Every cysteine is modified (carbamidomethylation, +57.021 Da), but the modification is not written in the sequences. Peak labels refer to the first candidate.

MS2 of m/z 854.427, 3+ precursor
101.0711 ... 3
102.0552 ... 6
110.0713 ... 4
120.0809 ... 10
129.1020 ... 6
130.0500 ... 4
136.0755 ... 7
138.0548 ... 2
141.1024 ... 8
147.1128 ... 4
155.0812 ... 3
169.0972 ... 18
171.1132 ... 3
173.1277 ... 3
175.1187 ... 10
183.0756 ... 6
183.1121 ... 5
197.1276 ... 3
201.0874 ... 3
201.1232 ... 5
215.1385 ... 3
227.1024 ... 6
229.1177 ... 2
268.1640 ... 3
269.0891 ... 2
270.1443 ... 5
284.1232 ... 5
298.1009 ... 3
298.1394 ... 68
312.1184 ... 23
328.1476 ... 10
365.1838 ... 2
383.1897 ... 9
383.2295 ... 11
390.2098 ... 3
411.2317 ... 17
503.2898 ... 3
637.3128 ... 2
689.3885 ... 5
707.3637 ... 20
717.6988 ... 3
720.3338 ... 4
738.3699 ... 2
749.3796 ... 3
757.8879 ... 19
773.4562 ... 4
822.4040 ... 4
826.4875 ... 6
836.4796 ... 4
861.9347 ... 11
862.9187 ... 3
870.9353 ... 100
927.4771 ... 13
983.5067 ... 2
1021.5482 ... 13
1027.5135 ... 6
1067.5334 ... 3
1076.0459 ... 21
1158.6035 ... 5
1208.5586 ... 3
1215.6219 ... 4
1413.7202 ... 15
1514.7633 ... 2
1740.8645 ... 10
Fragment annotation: y1 175.1187, y3 390.2098, y4 503.2898, y6 689.3885, y9 1021.5482, y10 1158.6035, y11 1215.6219, y13 1413.7202, y13^2+ 707.3637, y14 1514.7633, y14^2+ 757.8879, y15^2+ 822.4040, y16 1740.8645, y16^2+ 870.9353, y17^2+ 927.4771, y19^2+ 1027.5135, y20^2+ 1076.0459, b2 183.0756, b3 312.1184, y14-17^2+ 749.3796, y16-18^2+ 861.9347, y20-17^2+ 1067.5334, a2 155.0812, a3 284.1232, int. PA-28 141.1024, int. PA 169.0972, int. LS-28 173.1277, int. LS-18 183.1121, int. VP 197.1276, int. AE 201.0874, int. LS 201.1232, int. PE 227.1024, int. EV 229.1177, int. VPA 268.1640, int. PAE 298.1394, int. PET 328.1476, Q immonium 101.0711, E immonium 102.0552, H immonium 110.0713, F immonium 120.0809
Proposed sequence: [Gln->pyro-Glu]-QAEVPAEIPETPTGHGQFSVLSQR, high
PTMs: cyclisation to pyroglutamate on the N-terminus; Calculated mass: 2560.2558 Da; Intensity explained: 80%; Backbone bonds with an ion: 16 of 23; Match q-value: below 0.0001; From protein: T-lymphocyte surface antigen Ly-9 (Ly9, Q01965); Residues: 489-512; Protein's organism: Mus musculus; Precursor neutral mass: 2560.259 Da

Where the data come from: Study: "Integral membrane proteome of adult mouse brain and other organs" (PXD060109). Species of origin: Mus musculus. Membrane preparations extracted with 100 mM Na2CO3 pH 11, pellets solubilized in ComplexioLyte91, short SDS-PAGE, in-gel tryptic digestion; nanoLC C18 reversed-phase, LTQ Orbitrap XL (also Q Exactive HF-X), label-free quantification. The sample: genotype: wild type; material: spleen; extract: integral membrane fraction (carbonate-extracted); time: adult. Protease used: trypsin.